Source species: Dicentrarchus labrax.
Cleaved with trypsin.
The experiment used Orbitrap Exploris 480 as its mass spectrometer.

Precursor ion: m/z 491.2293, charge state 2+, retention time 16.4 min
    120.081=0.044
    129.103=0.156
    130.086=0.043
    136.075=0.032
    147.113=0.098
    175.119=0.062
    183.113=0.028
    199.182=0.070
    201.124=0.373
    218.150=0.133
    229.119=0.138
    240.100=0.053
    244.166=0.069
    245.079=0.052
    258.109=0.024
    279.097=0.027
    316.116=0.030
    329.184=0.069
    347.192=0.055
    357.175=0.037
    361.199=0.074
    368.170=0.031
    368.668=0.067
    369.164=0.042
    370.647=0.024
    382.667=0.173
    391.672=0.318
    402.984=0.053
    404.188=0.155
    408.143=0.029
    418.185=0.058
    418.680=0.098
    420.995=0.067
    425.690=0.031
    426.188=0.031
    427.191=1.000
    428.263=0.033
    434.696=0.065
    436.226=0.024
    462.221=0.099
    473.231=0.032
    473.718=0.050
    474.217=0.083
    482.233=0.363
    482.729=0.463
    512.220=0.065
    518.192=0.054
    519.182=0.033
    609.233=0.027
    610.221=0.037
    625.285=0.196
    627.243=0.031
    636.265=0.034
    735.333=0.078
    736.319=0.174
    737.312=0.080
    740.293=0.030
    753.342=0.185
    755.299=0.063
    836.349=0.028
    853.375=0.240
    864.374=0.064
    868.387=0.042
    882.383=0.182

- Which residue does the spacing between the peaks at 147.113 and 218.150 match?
  The distance between the peaks is 71.037, which fits the residue mass of alanine (A), 71.037.

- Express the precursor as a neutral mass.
  980.444 Da; that is (m/z − 1.00728) times 2.

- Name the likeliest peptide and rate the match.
  1) VEQYDEAK: firm, 99%

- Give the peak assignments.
    129.103 y1-H2O
  130.086 y1-NH3
  136.075 Imm-Y
  147.113 y1
  201.124 a2
  218.150 y2
  229.119 b2
  316.116 int. DEA
  329.184 a3
  347.192 y3
  357.175 b3
  368.170 y6-H2O++
  408.143 int. YDE
  462.221 y4
  625.285 y5
  735.333 y6-H2O
  736.319 y6-NH3
  753.342 y6
  864.374 y7-H2O
  882.383 y7

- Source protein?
  Serotransferrin (A0A8C4EL87), residues 443 to 450 (other genes whose proteins hold it: 1).